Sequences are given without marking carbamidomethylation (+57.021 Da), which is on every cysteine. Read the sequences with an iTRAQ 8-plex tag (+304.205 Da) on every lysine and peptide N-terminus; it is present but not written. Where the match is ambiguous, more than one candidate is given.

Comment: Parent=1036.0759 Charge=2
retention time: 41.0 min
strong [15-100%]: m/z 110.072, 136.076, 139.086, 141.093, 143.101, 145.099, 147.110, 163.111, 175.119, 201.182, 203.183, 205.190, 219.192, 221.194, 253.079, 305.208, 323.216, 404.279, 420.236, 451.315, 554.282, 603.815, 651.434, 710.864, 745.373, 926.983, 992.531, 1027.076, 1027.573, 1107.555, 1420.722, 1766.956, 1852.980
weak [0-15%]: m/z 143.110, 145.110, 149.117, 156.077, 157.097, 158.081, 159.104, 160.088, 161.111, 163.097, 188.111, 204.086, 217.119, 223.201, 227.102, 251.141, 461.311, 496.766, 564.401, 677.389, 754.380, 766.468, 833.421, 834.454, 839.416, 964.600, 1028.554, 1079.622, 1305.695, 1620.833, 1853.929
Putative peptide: RSESLDDVVDSIK - secure
Modifications: only the fixed ones; Calculated mass: 2070.1418 Da; Protein match: Isocitrate dehydrogenase [NAD] subunit, mitochondrial (C7M84_003030, A0A3R7MBI9); Protein positions: 92-104; Measured neutral mass: 2070.137 Da; Order not fixed by the main ion series: S2-E3, S4-D6
Annotation: 451.315 [y1], 564.401 [y2], 651.434 [y3], 766.468 [y4], 964.600 [y6], 1079.622 [y7], 461.311 [b1], 677.389 [b3], 992.531 [b6], 496.766 [b6++], 1107.555 [b7], 554.282 [b7++], 603.815 [b8++], 1305.695 [b9], 1420.722 [b10], 710.864 [b10++], 754.380 [b11++], 1620.833 [b12], 745.373 [b11-H2O++], 1027.076 [prec-H2O++], 1027.573 [prec-NH3++]

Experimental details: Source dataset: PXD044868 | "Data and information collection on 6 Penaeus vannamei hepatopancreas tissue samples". Taxonomy: Penaeus vannamei. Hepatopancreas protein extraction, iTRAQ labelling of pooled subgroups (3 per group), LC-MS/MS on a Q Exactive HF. Peptides were produced with trypsin as the protease. Recorded on Q Exactive HF.